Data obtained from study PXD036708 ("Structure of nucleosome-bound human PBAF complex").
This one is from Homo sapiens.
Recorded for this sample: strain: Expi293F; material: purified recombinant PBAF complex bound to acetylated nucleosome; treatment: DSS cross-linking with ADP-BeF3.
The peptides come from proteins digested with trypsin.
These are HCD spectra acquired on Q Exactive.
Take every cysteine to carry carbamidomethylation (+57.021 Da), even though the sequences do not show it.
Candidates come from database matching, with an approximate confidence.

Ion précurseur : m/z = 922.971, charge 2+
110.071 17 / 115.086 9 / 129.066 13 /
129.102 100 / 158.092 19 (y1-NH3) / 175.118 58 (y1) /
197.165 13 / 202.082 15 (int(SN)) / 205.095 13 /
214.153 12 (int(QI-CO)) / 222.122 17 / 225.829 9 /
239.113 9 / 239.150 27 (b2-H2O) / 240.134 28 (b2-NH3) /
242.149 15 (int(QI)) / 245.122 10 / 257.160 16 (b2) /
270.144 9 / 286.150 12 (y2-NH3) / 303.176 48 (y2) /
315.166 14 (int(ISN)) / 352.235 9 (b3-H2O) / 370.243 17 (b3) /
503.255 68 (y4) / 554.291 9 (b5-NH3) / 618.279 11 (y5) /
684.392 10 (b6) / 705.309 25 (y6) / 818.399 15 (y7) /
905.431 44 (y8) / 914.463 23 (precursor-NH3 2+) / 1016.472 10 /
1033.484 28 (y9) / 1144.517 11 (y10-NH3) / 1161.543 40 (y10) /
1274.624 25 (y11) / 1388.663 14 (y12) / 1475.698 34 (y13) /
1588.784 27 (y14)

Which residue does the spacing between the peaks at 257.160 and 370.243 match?
A residue mass of 113.084, that of leucine or isoleucine (L/I), matches the observed gap of 113.083.

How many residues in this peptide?
It has 16 residues.

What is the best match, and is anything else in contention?
KQISNLQQSISDAEQR (confidence 99%)

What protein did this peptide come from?
Keratin, type II cytoskeletal 1 (KRT1, P04264), residues 417 to 432.

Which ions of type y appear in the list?
y1, y2, y4, y5, y6, y7, y8, y9, y10, y11, y12, y13 and y14.

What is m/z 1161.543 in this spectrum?
m/z 1161.543, ion y10, the last 10 residues (QQSISDAEQR), charge 1+.

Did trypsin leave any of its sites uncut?
Missed cleavages: 1; C-terminal to K1.